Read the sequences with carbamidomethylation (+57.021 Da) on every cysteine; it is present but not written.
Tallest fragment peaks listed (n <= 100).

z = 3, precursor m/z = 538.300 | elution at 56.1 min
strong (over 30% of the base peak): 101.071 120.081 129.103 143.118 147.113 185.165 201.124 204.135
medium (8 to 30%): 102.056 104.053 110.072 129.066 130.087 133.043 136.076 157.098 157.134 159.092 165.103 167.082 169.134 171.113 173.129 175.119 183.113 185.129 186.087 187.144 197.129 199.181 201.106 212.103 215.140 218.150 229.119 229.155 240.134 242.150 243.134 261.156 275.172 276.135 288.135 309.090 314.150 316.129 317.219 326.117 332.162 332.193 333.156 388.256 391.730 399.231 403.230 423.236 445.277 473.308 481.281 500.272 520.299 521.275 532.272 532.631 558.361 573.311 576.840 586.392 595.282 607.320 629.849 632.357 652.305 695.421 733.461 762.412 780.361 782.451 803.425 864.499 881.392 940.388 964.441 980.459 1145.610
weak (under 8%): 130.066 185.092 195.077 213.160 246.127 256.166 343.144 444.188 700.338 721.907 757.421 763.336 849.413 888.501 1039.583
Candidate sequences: {"QGFQLGSLSHIINAK": "confident, 99%"}
Theoretical neutral mass: 1611.8733 Da | Matched intensity: 35% | Backbone bonds with an ion: 11 of 14 | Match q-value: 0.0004 | Neutral mass: 1611.878 Da | Residues the ladder does not order: Q1-G2, G6-L8
Assigned peaks:
- 147.11: y1
- 218.15: y2
- 332.19: y3
- 445.28: y4
- 558.36: y5
- 695.42: y6
- 782.45: y7
- 391.73: y7²⁺
- 1039.58: y10
- 520.30: y10²⁺
- 576.84: y11²⁺
- 186.09: b2
- 333.16: b3
- 129.10: y1-H2O
- 130.09: y1-NH3
- 201.12: y2-NH3
- 316.13: b3-NH3
- 444.19: b4-NH3
- 700.34: b7-H2O
- 101.07: a1
- 110.07: Imm-H
- 120.08: Imm-F

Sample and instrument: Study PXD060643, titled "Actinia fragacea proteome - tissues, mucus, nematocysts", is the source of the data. Organism: Actinia fragacea. Sample conditions: extract: SDT buffer protein extract, trypsin digest. Enzyme: trypsin. Instrument used: Q Exactive HF. Fragmentation used: HCD.